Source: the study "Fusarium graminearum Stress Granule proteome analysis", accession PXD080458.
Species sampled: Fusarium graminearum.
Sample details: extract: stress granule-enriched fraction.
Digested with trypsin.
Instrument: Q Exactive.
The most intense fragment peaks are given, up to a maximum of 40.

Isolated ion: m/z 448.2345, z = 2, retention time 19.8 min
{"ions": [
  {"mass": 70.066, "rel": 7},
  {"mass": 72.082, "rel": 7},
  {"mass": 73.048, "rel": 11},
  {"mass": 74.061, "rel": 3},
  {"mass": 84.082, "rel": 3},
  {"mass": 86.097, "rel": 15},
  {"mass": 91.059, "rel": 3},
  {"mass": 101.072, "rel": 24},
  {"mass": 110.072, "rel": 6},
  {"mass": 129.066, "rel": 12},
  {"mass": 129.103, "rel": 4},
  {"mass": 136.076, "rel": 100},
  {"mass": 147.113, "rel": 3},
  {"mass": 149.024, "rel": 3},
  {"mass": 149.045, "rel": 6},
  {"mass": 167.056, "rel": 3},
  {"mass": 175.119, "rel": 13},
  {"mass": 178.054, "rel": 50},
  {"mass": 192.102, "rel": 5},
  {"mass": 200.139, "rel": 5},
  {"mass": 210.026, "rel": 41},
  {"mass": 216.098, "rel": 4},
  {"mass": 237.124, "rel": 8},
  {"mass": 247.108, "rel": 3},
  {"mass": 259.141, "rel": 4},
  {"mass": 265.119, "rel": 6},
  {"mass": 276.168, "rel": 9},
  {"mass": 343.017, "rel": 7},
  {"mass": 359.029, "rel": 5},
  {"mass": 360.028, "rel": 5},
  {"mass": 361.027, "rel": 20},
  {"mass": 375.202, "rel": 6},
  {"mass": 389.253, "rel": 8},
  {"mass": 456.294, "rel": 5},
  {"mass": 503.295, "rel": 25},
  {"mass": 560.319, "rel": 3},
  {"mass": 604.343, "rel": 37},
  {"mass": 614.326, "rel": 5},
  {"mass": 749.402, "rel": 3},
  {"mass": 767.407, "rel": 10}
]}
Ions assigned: y1 = 175.119 | y2 = 276.168 | y3 = 389.253 | y4 = 503.295 | y5 = 604.343 | y6 = 767.407 | b2 = 129.066 | y2-NH3 = 259.141 | y6-H2O = 749.402 | y6-H2O^2+ = 375.202 | a2 = 101.072 | internal TN = 216.098 | internal YT-CO = 237.124 | internal YT-H2O = 247.108 | internal YT = 265.119 | imm(T) = 74.061 | imm(L/I) = 86.097 | imm(Y) = 136.076
Best candidate: GAYTNITR
Conf.: confident, 99%
Modifications: none
Formula: C38H62N12O13
Theoretical neutral mass: 894.4559 Da
Mass error: -1.7 ppm
Share of listed intensity explained: 58%
Bond coverage: 6 of 7
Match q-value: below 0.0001
Protein's organism: Gibberella zeae